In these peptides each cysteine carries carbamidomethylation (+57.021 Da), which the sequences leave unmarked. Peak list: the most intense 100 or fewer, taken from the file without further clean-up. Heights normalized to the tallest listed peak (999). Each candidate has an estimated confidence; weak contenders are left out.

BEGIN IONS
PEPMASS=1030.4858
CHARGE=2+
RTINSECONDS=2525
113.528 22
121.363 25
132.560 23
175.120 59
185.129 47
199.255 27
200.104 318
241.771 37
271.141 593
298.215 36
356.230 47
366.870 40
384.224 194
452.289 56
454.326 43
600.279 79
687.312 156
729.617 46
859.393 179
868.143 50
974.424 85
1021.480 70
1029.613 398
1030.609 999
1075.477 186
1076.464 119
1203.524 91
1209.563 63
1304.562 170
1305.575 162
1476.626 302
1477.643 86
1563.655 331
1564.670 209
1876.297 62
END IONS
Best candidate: AQALLSGDTQTDATSFYDR [very high]
Mods: none
Calculated monoisotopic mass: 2058.9494 Da
Error: +3.7 ppm
Intensity explained: 61%
Bonds covered: 13 of 18
Protein match: Glucosidase 2 subunit beta (PRKCSH, P14314)
Protein's organism: Homo sapiens
Observed mass: 2058.957 Da
Residues whose order the peaks leave open: A1-Q2, G7-D8, A13-T14, F16-D18
Peak assignments: 175.120 is y1, 185.129 is int(AL), 200.104 is b2, 271.141 is b3, 298.215 is int(ALL), 356.230 is a4, 384.224 is b4, 600.279 is y4, 687.312 is y5, 859.393 is y7, 974.424 is y8, 1021.480 is p-18(2+), 1075.477 is y9, 1203.524 is y10, 1304.562 is y11, 1305.575 is y11+i, 1476.626 is y13, 1563.655 is y14, 1564.670 is y14+i

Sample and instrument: Organism: Homo sapiens. MS2 fragmentation method: HCD.